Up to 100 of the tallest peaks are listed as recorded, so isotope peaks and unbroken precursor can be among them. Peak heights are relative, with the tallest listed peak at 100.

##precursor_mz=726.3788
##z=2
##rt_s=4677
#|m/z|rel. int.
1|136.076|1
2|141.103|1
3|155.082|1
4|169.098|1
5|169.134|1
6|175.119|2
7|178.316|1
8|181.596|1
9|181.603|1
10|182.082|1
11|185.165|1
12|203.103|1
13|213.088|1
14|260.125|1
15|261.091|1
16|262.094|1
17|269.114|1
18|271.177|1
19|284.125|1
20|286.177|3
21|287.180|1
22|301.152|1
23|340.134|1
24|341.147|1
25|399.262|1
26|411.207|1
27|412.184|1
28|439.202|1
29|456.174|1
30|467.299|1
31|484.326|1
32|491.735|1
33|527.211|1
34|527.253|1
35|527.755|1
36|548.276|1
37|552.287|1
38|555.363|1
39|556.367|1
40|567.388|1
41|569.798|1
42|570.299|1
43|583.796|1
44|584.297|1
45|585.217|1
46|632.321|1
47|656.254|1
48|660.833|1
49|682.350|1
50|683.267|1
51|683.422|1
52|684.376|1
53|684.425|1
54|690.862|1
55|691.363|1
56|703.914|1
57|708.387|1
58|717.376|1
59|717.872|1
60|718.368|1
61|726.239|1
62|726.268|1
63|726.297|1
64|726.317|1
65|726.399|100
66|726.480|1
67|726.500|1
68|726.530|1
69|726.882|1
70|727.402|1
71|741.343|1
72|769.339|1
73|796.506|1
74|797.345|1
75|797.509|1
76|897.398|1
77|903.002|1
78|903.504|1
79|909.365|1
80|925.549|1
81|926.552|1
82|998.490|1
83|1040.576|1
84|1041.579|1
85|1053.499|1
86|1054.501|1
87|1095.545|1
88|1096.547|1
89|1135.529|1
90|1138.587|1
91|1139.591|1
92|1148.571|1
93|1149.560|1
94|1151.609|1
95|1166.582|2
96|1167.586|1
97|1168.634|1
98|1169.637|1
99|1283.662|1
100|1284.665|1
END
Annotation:
141.103 → a(2)
155.082 → int(PG)
169.098 → b(2)
213.088 → int(PD)
284.125 → b(3)
286.177 → y(3)
287.180 → y(3) M+1
341.147 → int(PDQ)
399.262 → y(4)
412.184 → b(4)
456.174 → int(PDQD)
527.211 → b(5)
527.253 → b(9)^2
527.755 → b(9)^2 M+1
555.363 → y(5)
556.367 → y(5) M+1
583.796 → b(10)^2
584.297 → b(10)^2 M+1
585.217 → int(PDQDE)
632.321 → b(11)^2
656.254 → b(6)
660.833 → b(12)^2
682.350 → y(12)-NH3^2
683.422 → y(6)
684.425 → y(6) M+1
690.862 → y(12)^2
691.363 → y(12)^2 M+1
717.376 → precursor-H2O^2
717.872 → precursor-NH3^2
718.368 → precursor-NH3^2 M+1
741.343 → a(7)
769.339 → b(7)
796.506 → y(7)
797.509 → y(7) M+1
897.398 → b(8)
925.549 → y(8)
926.552 → y(8) M+1
1040.576 → y(9)
1041.579 → y(9) M+1
1053.499 → b(9)
1054.501 → b(9) M+1
1138.587 → a(10)
1139.591 → a(10) M+1
1148.571 → b(10)-H2O
1149.560 → b(10)-NH3
1151.609 → y(10)-NH3
1166.582 → b(10)
1167.586 → b(10) M+1
1168.634 → y(10)
1169.637 → y(10) M+1
1283.662 → y(11)
1284.665 → y(11) M+1
Best hit: APDQDEIQRLPGL
Estimated confidence: confident, 99%
Next best: none close
Modified residues: none; Formula: C62H102N18O22; Explained intensity: 19%; Bonds covered: 12 of 12; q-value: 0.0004; Species: Homo sapiens; Peptide ends: one end was not made by the enzyme

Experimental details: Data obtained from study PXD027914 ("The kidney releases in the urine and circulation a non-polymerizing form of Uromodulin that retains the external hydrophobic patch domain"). The specimen is from Homo sapiens. Cleaved with chymotrypsin. For these spectra the fragmentation method was HCD.